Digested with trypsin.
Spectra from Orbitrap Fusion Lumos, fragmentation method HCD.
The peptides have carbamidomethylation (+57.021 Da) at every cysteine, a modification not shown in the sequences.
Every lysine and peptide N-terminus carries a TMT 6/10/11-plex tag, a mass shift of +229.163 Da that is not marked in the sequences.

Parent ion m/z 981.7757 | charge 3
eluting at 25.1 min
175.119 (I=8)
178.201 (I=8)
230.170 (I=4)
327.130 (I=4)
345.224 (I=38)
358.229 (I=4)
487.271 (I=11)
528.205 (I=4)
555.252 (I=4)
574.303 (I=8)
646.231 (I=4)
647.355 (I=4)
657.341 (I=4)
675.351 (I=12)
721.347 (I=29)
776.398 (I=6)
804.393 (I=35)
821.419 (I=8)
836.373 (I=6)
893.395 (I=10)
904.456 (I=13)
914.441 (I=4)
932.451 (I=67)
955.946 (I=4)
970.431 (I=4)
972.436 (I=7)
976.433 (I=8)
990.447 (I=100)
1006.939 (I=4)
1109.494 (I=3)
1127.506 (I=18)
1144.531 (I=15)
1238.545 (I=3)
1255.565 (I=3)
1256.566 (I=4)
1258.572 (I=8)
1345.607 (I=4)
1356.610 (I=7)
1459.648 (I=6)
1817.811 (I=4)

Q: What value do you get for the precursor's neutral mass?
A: 2942.305 Da, obtained as 3 × (m/z − 1.00728).

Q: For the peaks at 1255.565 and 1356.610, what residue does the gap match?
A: The gap equals 101.045 and corresponds to threonine (T), which has a residue mass of 101.048.

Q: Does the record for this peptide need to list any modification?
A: Nope.

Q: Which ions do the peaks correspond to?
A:
175.119 y1
230.170 tag ion
327.130 PDN internal
345.224 y3
358.229 b2
487.271 b3
528.205 PDNSN internal
555.252 y11-H2O²⁺
574.303 b4
647.355 a5
657.341 b5-H2O
675.351 b5
721.347 y7
776.398 a6
804.393 b6
836.373 y8
893.395 y9
904.456 a7
914.441 b7-H2O
932.451 b7
972.436 y10-H2O
990.447 y10
1109.494 y11-H2O
1127.506 y11
1144.531 b9
1238.545 y12-NH3
1255.565 y12
1256.566 y12 M+1
1258.572 b10
1345.607 b11
1356.610 y13
1459.648 b12

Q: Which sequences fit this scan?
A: GAESTEQPDNSNQTQHPGDSSSDGLR [0.99]

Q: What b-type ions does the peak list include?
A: b2, b3, b4, b5, b6, b7, b9, b10, b11 and b12.